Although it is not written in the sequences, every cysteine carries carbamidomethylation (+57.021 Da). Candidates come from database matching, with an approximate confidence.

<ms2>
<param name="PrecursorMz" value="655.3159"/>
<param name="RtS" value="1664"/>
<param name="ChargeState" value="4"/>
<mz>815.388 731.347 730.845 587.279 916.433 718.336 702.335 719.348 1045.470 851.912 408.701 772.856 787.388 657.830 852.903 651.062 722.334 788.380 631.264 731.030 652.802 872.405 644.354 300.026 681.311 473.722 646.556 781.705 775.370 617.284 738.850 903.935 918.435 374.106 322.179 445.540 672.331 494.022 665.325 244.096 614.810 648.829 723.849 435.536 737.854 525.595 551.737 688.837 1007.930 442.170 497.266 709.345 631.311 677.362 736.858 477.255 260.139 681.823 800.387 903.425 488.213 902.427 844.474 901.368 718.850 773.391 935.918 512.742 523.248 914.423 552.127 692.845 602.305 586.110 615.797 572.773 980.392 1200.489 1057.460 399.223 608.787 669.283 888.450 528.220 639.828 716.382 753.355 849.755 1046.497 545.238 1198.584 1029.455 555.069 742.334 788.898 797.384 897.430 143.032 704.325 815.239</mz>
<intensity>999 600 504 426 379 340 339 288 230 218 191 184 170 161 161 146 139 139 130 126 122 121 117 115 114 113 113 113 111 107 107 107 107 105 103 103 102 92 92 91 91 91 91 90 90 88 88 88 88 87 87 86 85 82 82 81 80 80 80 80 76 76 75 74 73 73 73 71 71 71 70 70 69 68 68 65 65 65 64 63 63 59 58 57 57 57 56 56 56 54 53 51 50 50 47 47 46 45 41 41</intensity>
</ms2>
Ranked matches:
  MKPTSGKEADGAMVGIETPTGSYYK (very high, 99%)
Modifications: none; Theoretical neutral mass: 2617.2404 Da; Explained intensity: 46%; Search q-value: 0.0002; From protein: Minor tail protein (30, Q9B091); Position in protein: 94-118
Identified fragments:
260.139 → b2+
399.223 → internal-VGIE
435.536 → b13+++
523.248 → b10++
587.279 → b12++
602.305 → b6+
617.284 → y5+
648.829 → y12-H2O++
651.062 → prec-NH3++++
652.802 → b13++
657.830 → y12++
669.283 → internal-PTGSYY
702.335 → b14++
718.336 → y6+
722.334 → b15-NH3++
730.845 → b15++
731.347 → b15++ iso1
787.388 → b16++
797.384 → y7-H2O+
815.388 → y7+
851.912 → b17++
902.427 → b18++
916.433 → y8+
935.918 → y18-H2O++
1045.470 → y9+

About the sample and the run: The sample originates from Mycobacterium phage Bxb1. Sample details: material: purified phage particles; extract: SDS lysate, S-trap tryptic digest. Digestion enzyme: trypsin. Data acquired on timsTOF Pro 2.